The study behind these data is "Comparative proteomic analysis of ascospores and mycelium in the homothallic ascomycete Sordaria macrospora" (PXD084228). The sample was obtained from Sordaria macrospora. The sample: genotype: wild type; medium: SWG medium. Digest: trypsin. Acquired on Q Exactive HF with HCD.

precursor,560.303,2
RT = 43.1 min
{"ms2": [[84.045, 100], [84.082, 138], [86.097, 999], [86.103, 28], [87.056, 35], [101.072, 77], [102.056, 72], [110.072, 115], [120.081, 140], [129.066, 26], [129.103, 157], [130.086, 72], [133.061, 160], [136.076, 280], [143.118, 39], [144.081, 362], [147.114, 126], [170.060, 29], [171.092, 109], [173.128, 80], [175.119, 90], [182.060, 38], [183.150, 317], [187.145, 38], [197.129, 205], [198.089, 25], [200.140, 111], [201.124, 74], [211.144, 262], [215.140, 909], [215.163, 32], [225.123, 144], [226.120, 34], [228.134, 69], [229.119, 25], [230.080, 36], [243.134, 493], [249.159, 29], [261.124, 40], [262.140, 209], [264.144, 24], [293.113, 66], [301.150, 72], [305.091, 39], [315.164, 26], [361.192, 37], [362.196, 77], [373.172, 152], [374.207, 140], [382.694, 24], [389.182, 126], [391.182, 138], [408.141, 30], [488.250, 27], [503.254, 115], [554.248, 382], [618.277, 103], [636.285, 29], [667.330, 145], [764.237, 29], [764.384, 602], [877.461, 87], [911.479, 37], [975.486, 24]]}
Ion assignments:
86.097 Imm-L/I
215.140 a2
764.384 y6
243.134 b2
554.248 y4
183.150 LP-CO internal
136.076 Imm-Y
211.144 LP internal
262.140 y2
129.103 y1-H2O
373.172 y3-H2O
667.330 y5
225.123 b2-H2O
374.207 PLY internal
391.182 y3
84.082 Imm-K-NH3
147.114 y1
503.254 PLYE internal
618.277 PLYED internal
84.045 Imm-E-H2O
877.461 y7
130.086 y1-NH3
102.056 a1
293.113 YE internal
408.141 YED internal
382.694 y6++
Rank 1: ELLPLYEDK
P(correct): 0.99
Also possible: none
Molecular formula: C52H82N10O17
Intensity explained: 71%
From protein: Matrin-type domain-containing protein (SMACR_03936, A0A8S9A477)
Position in protein: 54-62
Taxon: Sordaria macrospora
Measured neutral mass: 1118.591 Da